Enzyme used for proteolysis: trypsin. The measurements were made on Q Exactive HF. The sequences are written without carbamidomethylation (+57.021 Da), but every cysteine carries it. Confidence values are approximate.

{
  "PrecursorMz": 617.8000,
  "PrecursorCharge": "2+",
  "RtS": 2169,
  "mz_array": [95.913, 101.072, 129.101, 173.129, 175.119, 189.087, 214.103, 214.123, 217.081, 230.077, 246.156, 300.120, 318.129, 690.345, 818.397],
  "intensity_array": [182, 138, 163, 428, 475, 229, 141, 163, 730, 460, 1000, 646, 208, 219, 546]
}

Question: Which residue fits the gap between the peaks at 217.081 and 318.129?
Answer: Spacing 101.048 -> threonine (T), residue mass 101.048.

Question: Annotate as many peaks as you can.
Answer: imm. Q = 101.07; y1+ = 175.12; a2+ = 189.09; b2+ = 217.08; y2+ = 246.16; b3-H2O+ = 300.12; b3+ = 318.13; y6+ = 690.35; y7+ = 818.40

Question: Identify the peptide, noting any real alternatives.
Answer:
1. TDTVQTDLDAR: 0.99

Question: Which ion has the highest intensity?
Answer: m/z 246.156, ion y2+, the last 2 residues (AR), charge 1+.

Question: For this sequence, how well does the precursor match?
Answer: Theory gives m/z 617.7991; the error is then +1.4 ppm.

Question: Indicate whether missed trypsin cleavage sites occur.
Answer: None were missed.